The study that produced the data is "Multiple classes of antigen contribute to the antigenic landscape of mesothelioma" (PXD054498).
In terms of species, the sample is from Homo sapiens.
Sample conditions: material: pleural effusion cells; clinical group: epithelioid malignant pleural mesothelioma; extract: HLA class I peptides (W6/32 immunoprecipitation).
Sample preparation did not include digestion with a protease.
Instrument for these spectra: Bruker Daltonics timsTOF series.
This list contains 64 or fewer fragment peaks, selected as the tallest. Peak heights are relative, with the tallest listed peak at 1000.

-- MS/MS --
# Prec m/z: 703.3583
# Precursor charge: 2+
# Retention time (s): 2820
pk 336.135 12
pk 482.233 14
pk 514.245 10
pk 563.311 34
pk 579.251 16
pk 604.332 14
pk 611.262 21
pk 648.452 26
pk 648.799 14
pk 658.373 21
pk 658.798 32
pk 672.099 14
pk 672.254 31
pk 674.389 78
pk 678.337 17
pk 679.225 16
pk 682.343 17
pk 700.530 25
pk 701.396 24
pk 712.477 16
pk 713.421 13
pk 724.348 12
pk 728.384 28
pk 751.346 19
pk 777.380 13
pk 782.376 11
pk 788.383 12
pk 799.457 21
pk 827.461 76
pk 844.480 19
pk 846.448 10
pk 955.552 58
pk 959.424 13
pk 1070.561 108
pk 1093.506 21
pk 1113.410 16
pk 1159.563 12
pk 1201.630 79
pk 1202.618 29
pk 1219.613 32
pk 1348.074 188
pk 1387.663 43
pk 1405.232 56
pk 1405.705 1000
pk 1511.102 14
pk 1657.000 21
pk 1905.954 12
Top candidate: DEIRTLVKDMW [firm]
Elemental formula: C62H100N16O19S | Calculated mass: 1404.7071 Da | Precursor error: -3.6 ppm | Matched intensity: 61% | Protein match: DNA replication complex GINS protein PSF2 (GINS2, Q9Y248) | Protein positions: 111-121 | Taxon: Homo sapiens | Precursor neutral mass: 1404.702 Da
Peak identities:
* 336.135 = y2
* 579.251 = y4
* 678.337 = y5
* 514.245 = b4
* 728.384 = b6
* 827.461 = b7
* 955.552 = b8
* 1070.561 = b9
* 1201.630 = b10
* 799.457 = a7
* 1405.705 = p
* 1202.618 = b10 iso1